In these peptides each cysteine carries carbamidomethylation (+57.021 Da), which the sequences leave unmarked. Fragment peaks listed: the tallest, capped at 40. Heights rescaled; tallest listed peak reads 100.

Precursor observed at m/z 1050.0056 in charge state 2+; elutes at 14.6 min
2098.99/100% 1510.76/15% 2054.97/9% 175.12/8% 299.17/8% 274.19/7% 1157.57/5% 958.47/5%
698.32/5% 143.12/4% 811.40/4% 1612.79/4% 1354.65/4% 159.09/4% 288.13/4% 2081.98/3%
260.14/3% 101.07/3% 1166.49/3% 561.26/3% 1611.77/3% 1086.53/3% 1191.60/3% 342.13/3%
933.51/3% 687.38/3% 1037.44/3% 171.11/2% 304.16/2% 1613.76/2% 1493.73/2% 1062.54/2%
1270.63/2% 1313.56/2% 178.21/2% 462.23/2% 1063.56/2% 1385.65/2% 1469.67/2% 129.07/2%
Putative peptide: TWWDRYEEFVGLNEVR
Probability: 0.99
PTMs: none | Calculated mass: 2097.9908 Da | Error: +2.8 ppm | Explained intensity: 66% | Bonds covered: 11 of 15 | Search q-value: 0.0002 | Measured neutral mass: 2097.997 Da
Identified fragments:
imm(W) 159.09
y1 175.12
a2 260.14
y2 274.19
b2 288.13
y6 687.38
y8 933.51
b7 1037.44
b8 1166.49
y10 1191.60
b9 1313.56
y11 1354.65
b11 1469.67
y12-NH3 1493.73
y12 1510.76
precursor 2098.99

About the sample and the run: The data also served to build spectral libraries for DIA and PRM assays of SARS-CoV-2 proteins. Proteins were digested with trypsin. Mass spectrometer used: Orbitrap Fusion Lumos.